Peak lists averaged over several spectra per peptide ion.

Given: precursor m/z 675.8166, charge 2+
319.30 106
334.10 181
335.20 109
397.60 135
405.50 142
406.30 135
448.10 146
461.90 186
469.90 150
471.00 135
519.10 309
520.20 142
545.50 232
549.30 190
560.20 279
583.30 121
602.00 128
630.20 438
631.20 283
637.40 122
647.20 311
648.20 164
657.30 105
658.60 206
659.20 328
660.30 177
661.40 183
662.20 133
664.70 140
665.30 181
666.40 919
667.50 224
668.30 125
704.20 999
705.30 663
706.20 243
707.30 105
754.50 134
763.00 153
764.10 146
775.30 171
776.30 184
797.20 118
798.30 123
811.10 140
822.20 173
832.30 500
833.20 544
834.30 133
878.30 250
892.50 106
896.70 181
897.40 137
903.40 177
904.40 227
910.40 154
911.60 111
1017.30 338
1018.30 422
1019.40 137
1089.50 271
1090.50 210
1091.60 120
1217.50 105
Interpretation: FWNAGAPEMATR
Confidence: almost certain
Theoretical neutral mass: 1349.6187 Da | Share of listed intensity explained: 33% | Source protein: Acetyl esterase (aes, P23872) | Residues: 50-61
Peak assignments: 334.10 -> b2 | 448.10 -> b3 | 519.10 -> b4 | 520.20 -> b4 isotope | 630.20 -> b6-17 | 647.20 -> b6 | 648.20 -> b6 isotope | 666.40 -> p-18(2+) | 704.20 -> y6 | 775.30 -> y7 | 832.30 -> y8 | 903.40 -> y9 | 1017.30 -> y10

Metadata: Species sampled: Escherichia coli. Fragmentation: CID. The fragment scans are low resolution (about ±0.5 m/z).